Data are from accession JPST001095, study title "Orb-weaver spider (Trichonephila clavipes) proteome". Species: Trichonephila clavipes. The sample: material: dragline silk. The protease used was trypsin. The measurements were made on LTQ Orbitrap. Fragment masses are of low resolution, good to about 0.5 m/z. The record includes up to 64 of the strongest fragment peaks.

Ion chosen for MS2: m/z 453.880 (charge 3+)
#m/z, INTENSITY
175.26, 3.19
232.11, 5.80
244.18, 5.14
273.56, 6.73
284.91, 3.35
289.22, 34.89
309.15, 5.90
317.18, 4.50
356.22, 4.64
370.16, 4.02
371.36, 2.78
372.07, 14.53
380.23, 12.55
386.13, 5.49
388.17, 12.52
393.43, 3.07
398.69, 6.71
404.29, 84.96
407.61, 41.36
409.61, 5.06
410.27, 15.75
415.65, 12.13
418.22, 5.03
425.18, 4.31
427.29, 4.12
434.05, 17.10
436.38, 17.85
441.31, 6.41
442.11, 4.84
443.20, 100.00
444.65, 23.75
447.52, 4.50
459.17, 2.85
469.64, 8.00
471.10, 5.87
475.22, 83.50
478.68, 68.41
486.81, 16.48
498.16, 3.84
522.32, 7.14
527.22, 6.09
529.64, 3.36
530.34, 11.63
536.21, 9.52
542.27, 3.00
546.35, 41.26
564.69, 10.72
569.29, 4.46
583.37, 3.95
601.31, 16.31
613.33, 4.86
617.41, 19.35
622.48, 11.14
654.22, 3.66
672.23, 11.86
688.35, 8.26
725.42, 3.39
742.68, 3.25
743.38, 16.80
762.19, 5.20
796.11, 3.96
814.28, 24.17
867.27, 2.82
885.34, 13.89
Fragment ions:
443.20 → b12++
404.29 → y4
475.22 → y5
478.68 → b13++
407.61 → b11++
546.35 → y6
289.22 → y3
814.28 → b11
617.41 → y7
743.38 → b10
486.81 → y12++
601.31 → b8
372.07 → b10++ or y9-NH3++
885.34 → b12
380.23 → y9++
388.17 → b5
415.65 → y10++
672.23 → b9
530.34 → b7
564.69 → b15++
536.21 → b14++
688.35 → y8
522.32 → y13++
441.31 → b6-H2O
232.11 → y2
317.18 → b4
370.16 → b5-H2O
175.26 → y1
459.17 → b6
Match: GGDSAAAAAAAAADGGR [99%]
Calculated monoisotopic mass: 1358.6175 Da; Share of listed intensity explained: 76%; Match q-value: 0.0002; Species: Trichonephila clavipes; Residues the ladder does not order: G1-S4